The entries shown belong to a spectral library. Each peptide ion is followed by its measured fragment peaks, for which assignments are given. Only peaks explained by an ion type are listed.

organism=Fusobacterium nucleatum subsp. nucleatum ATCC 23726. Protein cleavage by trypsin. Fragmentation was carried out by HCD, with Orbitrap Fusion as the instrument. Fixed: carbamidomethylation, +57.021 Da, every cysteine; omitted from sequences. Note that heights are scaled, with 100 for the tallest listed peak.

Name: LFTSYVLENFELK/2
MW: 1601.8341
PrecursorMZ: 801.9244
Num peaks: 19
136.076 48 imm. Y
147.113 33 y1
233.165 100 a2
260.197 23 y2
261.160 52 b2
334.140 22 internal-TSY-H2O
342.203 10 internal-VLE
344.198 14 b3-H2O
352.151 11 internal-TSY
357.178 11 internal-LEN
389.240 11 y3
391.163 17 internal-ENF
536.307 16 y4
650.351 20 y5
779.396 24 y6
892.478 44 y7
991.548 38 y8
1154.611 14 y9
1342.693 14 y11
Estimated probability: 99%

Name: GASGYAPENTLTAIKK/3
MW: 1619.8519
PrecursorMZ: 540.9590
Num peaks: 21
136.076 100 imm. Y
147.113 25 y1
216.098 13 b3
275.208 28 y2
290.115 10 internal-SGY-H2O
308.125 40 internal-SGY
341.146 18 internal-PEN
388.293 14 y3
442.194 13 internal-PENT
459.330 15 y4
489.210 18 b6-H2O
548.824 9 y10-H2O 2+
549.317 13 y10-NH3 2+
557.828 65 y10 2+
560.378 37 y5
593.346 20 y11 2+
673.461 19 y6
774.510 15 y7
888.553 31 y8
1017.595 26 y9
1114.648 44 y10
Estimated probability: 99%

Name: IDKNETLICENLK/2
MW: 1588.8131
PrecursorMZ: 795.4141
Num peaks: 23
147.113 78 y1
201.124 12 a2
260.197 20 y2
327.131 16 internal-NET-H2O
345.141 14 internal-NET
357.214 25 b3
374.240 45 y3
404.124 43 internal-CEN
453.246 11 b4-H2O
454.231 13 b4-NH3
471.257 31 b4
503.283 24 y4
517.208 25 internal-ICEN
600.299 12 b5
646.287 14 y5-NH3
663.314 100 y5
681.359 18 y11 2+
776.398 66 y6
814.433 20 b7
889.482 42 y7
990.529 57 y8
1119.570 37 y9
1233.613 57 y10
Estimated probability: 99%

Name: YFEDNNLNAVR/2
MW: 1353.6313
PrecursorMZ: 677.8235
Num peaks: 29
120.081 54 imm. F
136.076 100 imm. Y
158.092 4 y1-NH3
175.119 28 y1
229.093 3 internal-NN
230.077 3 internal-DN
249.124 10 internal-FE-CO
257.161 3 y2-NH3
274.188 8 y2
277.119 6 internal-FE
283.145 86 a2
311.140 14 b2
342.178 2 internal-NNL
344.122 3 internal-DNN
345.225 10 y3
392.146 3 internal-FED
442.241 7 y4-NH3
459.269 23 y4
572.352 16 y5
669.370 4 y6-NH3
686.395 15 y6
783.416 4 y7-NH3
800.439 39 y7
898.441 5 y8-NH3
915.466 41 y8
1026.498 12 y9-H2O
1027.486 13 y9-NH3
1044.509 67 y9
1191.577 13 y10
Estimated probability: 99%

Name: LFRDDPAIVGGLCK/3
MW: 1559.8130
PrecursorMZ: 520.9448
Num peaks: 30
133.043 16 imm. C(cam)
143.118 6 internal-GL-CO
147.113 22 y1
169.097 5 internal-PA
171.113 5 internal-GL
214.119 7 internal-VGG
228.135 9 internal-GGL
233.165 12 a2
261.160 15 b2
289.134 11 y2-H2O
290.117 7 y2-NH3
307.144 63 y2
324.162 7 b5 2+
327.203 4 internal-IVGG
372.688 8 b6 2+
388.166 8 internal-GGLC
420.228 8 y3
477.250 16 y4
532.289 7 b4
534.231 11 internal-FRDD
534.272 82 y5
629.306 11 b5-H2O
633.340 50 y6
647.316 99 b5
744.370 13 b6
746.424 11 y7
787.411 54 a7
815.405 100 b7
900.495 32 a8
928.489 27 b8
Estimated probability: 99%